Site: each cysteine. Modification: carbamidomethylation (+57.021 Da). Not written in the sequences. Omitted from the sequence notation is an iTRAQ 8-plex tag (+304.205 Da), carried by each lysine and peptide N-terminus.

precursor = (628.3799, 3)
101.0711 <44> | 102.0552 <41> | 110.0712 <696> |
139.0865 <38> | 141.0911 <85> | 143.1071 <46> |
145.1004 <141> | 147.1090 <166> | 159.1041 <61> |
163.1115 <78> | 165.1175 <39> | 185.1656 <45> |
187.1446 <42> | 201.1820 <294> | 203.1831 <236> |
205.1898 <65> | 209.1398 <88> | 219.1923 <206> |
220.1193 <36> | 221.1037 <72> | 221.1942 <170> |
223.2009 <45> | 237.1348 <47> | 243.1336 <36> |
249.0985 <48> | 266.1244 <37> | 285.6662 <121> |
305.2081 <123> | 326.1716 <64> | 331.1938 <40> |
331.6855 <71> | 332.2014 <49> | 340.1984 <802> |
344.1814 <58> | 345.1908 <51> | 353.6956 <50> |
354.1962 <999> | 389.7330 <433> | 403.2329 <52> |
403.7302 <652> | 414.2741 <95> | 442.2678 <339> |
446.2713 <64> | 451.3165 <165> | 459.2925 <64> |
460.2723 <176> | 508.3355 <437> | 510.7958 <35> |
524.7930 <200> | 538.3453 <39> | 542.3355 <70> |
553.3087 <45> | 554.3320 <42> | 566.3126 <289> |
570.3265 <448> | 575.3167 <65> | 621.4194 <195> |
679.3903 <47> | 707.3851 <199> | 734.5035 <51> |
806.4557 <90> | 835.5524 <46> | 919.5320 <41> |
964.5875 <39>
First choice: HQHVIETLIGK
Confidence: 99%
Modified residues: only the fixed ones | Mass error: -3.8 ppm | Explained intensity: 62% | Cleavages seen: 10 of 10 | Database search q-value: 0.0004 | Source protein: T-complex protein 1 subunit epsilon (CCT5, A0A452F3U3) | Protein positions: 503-513 | Organism: Capra hircus | Order not fixed by the main ion series: none
Ions assigned: 101.0711 -> immonium Q, 102.0552 -> immonium E, 110.0712 -> immonium H, 209.1398 -> int(HV-CO), 237.1348 -> int(HV), 243.1336 -> int(IE), 266.1244 -> int(QH), 285.6662 -> b2(2+), 305.2081 -> tag ion, 326.1716 -> int(IET-H2O), 344.1814 -> int(IET), 345.1908 -> b3-H2O(2+), 354.1962 -> b3(2+), 403.7302 -> b4(2+), 414.2741 -> a1, 442.2678 -> b1, 451.3165 -> y1, 460.2723 -> b5(2+), 508.3355 -> y2, 524.7930 -> b6(2+), 542.3355 -> a2, 566.3126 -> b7-H2O(2+), 570.3265 -> b2, 575.3167 -> b7(2+), 621.4194 -> y3, 679.3903 -> a3, 707.3851 -> b3, 734.5035 -> y4, 806.4557 -> b4, 835.5524 -> y5, 919.5320 -> b5, 964.5875 -> y6

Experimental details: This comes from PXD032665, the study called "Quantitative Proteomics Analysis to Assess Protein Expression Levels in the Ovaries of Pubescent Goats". Derived from Capra hircus. Recorded for this sample: strain: Anhui white goat; material: ovary; itraq mix: prepubertal and pubertal ovaries. Digestion: trypsin. Instrument = Q Exactive HF.